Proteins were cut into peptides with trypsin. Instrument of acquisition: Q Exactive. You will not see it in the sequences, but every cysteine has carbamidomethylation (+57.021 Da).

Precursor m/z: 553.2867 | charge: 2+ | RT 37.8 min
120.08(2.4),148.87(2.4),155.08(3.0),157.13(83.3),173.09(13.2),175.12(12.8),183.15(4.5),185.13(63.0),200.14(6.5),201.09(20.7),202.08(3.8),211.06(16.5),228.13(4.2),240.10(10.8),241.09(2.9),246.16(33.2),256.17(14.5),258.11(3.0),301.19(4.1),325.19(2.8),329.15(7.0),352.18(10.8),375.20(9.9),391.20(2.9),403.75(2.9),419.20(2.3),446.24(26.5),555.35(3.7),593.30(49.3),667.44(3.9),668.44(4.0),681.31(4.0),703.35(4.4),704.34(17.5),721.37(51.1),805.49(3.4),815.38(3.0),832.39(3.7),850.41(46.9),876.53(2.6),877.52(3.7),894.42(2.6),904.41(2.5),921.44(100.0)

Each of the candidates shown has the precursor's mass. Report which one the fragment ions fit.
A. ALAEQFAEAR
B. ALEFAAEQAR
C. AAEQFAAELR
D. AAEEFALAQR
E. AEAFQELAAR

A fits best. The matched b and y ions number 10 for A, 4 for B, 1 for C, 1 for D and 4 for E.

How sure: 99%
Interpreted peaks:
m/z 921.44: y8
m/z 157.13: a2
m/z 185.13: b2
m/z 721.37: y6
m/z 593.30: y5
m/z 850.41: y7
m/z 246.16: y2
m/z 446.24: y4
m/z 201.09: internal AE
m/z 704.34: y6-NH3
m/z 256.17: b3
m/z 173.09: internal AE-CO
m/z 175.12: y1
m/z 240.10: internal EQ-H2O
m/z 352.18: y6-H2O++
m/z 375.20: y3
m/z 329.15: internal AEQ
m/z 703.35: y6-H2O
m/z 832.39: y7-H2O
m/z 258.11: internal EQ
m/z 904.41: y8-NH3
m/z 120.08: imm(F)